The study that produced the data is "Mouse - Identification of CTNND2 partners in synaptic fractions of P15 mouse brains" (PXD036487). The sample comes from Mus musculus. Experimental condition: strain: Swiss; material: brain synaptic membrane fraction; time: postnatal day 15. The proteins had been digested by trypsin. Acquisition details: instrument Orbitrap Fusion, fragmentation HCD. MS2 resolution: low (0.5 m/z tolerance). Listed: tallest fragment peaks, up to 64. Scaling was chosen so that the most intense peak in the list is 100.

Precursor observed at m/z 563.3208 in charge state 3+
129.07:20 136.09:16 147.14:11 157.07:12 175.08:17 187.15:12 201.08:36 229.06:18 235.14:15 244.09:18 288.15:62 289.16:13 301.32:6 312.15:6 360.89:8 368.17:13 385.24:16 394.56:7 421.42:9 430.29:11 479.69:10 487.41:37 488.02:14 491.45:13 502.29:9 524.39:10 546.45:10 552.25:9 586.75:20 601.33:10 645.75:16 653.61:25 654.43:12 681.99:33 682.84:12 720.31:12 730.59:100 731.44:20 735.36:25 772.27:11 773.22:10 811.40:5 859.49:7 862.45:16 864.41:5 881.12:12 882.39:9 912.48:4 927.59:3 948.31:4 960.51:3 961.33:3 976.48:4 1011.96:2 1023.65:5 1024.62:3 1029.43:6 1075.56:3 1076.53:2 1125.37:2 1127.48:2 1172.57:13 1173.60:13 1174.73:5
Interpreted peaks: [(730.59, "y6"), (288.15, "y2"), (129.07, "a1"), (731.44, "y6+i"), (175.08, "y1"), (157.07, "y1-18"), (430.29, "b8^2"), (772.27, "b7"), (601.33, "b5"), (479.69, "b9^2"), (421.42, "b8-18^2"), (859.49, "b8"), (301.32, "b5^2"), (811.40, "y7-18")]
Candidate sequences: {"RIFPSGNSVSILELR": "secure, 98%"}
Precursor mass error: -0.7 ppm | Share of listed intensity explained: 34% | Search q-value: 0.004 | Protein: Teneurin-1 (Tenm1, Q9WTS4) | Measured neutral mass: 1686.941 Da | Order taken from the database: R1-S5, G6-N7, S10-E13